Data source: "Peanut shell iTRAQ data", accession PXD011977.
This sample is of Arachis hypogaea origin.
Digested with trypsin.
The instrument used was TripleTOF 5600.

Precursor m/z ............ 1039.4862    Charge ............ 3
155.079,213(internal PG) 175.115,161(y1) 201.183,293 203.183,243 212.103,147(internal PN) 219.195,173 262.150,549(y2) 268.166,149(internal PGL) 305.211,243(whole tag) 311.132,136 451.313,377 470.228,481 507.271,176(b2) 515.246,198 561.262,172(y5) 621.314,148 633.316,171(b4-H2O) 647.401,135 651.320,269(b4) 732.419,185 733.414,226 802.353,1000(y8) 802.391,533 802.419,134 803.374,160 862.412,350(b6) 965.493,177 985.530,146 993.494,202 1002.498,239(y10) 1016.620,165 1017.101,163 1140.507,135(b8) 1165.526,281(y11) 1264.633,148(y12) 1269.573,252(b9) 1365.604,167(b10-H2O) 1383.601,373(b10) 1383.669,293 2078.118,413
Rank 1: [iTRAQ8plex]-SDGSPNMFENPGLSDVYSIPGSSPDSR
Estimated confidence: 90%
Modified residues: an iTRAQ 8-plex tag on the N-terminus
Calculated monoisotopic mass: 3115.4347 Da
Precursor error: +0.7 ppm
Matched intensity: 51%
Bond coverage: 13 of 26
Precursor neutral mass: 3115.437 Da
Order not shown by the fragments: S1-D2, G3-S4, P5-N6, M7-F8, P11-D15, S18-I19, P20-S22, S23-D25